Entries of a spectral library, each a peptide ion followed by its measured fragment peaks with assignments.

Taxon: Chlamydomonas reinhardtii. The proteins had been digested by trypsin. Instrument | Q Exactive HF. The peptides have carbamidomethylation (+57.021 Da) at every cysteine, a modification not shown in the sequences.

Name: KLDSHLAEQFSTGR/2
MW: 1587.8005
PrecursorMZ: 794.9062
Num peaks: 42
129.1025 2
131.0818 1
133.0429 3
175.1187 3 y1
210.6327 2
225.0979 1
232.1414 3 y2
247.2832 1
286.1029 3
304.1263 11
315.1278 1
319.1082 3
340.9353 2
363.1826 3
456.2806 3
524.2462 4
567.2812 4 y5
581.3074 6 b5
669.8619 5
674.3297 7 y12^2+
695.3451 5 y6
730.3546 14
732.3968 6
776.4132 6
777.8855 9
786.8959 8
824.3903 7 y7
846.4207 9
895.4255 51 y8
905.4179 3
933.4611 16
1008.5104 44 y9
1020.4996 25
1029.4896 10
1054.4069 43
1121.5364 31
1145.5585 13 y10
1183.4456 37
1232.5850 25 y11
1270.4849 88
1348.6215 17
1588.8066 100 parent
Conf.: 0.99

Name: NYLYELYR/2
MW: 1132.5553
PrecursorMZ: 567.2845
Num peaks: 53
102.0554 1 immonium E
120.0810 5
129.1023 6
147.1125 3
158.0919 2 y1-NH3
167.0812 1
169.1342 1
173.1286 2
175.1190 13 y1
198.0877 1
199.1802 8
201.1234 3
207.1120 2
210.3497 2
215.1379 2
219.1356 1
226.1207 2
227.1757 6
233.0925 2
235.1092 2
243.1351 3
244.1666 2
249.1587 4
250.1184 17 a2
254.1497 2
271.1443 9
281.1972 2
291.1130 1
293.1139 3
300.1589 3
304.1290 3
312.1666 2
317.1760 2
321.1525 3 y2-NH3
330.1443 3
374.1681 4 b3-NH3
391.1993 5 b3
393.2513 3
406.1964 7 internal LYE
451.2637 7 y3
454.2266 8
502.2747 6
513.3140 10
548.4086 11
555.2222 3
580.3065 10 y4
612.3781 17
657.3799 6
743.3700 68 y5
775.4428 33
827.5029 19
856.4515 78 y6
904.4893 100
Conf.: 0.99

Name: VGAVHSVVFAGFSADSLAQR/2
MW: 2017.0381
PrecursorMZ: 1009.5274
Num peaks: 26
110.0714 1 immonium H
225.0986 1 internal HS
228.1334 2 b3
306.1598 1
308.1752 1
324.1653 2 internal VHS
365.1911 2 internal GAVH
436.2681 3 a5
464.2601 5 b5
531.8679 2
533.2851 5 b6-H2O
551.2926 12 b6
574.3301 20 y5
632.3527 12 b7-H2O
650.3580 7 b7
689.3583 3 y6
845.8391 4
847.4227 10 y8
1001.5250 10
1051.5210 37 y10
1122.5514 27 y11
1269.6223 88 y12
1360.8893 10
1368.6887 100 y13
1467.7632 52 y14
1554.7914 100 y15
Conf.: 0.99